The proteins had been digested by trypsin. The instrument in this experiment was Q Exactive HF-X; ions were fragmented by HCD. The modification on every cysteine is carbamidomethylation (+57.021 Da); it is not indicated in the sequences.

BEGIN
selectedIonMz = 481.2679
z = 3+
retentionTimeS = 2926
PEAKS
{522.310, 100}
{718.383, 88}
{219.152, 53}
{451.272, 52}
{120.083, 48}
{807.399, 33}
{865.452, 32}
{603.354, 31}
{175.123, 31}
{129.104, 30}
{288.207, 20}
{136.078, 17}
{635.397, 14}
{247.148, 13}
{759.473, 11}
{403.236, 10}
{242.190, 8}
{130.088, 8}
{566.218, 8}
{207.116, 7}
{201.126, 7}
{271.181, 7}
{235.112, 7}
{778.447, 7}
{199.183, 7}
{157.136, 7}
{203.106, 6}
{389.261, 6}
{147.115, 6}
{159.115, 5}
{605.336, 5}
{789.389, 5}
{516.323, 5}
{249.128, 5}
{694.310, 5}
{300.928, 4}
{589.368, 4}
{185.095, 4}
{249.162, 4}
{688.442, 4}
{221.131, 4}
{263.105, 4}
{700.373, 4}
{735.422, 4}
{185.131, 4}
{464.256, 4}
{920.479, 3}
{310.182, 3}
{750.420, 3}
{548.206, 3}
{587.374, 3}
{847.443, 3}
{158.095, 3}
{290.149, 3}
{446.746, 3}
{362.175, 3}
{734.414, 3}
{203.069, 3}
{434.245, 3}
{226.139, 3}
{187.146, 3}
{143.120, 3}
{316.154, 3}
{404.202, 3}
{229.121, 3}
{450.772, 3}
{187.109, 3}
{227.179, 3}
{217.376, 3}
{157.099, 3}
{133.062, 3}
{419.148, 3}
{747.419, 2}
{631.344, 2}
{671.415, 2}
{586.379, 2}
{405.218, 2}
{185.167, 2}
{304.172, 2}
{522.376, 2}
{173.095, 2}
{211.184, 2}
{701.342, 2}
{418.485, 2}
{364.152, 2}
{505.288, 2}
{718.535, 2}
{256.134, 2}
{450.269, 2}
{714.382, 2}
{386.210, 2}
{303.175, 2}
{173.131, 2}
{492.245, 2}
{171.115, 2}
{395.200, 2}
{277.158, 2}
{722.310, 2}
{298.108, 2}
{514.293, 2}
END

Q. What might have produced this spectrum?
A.
1) LKFTDSDIAYLR - 99%

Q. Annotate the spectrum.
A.
y1: 175.123
y2: 288.207
y3: 451.272
y3++: 226.139
y4: 522.310
y5: 635.397
y6: 750.420
b2: 242.190
b3: 389.261
b5: 605.336
b5++: 303.175
b7: 807.399
b7++: 404.202
b8: 920.479
y1-NH3: 158.095
y2-NH3: 271.181
y3-NH3: 434.245
y4-NH3: 505.288
b7-H2O: 789.389
b7-H2O++: 395.200
internal SDI: 316.154
internal FTD: 364.152
internal TDSD: 419.148
F immonium: 120.083
Y immonium: 136.078

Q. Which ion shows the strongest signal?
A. You are looking at y4 at m/z 522.310, which corresponds to the last 4 residues (AYLR), charge 1+.

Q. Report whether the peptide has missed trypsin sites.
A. The missed-cleavage count is 1, with no cut after K2.

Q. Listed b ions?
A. b2, b3, b5, b7 and b8.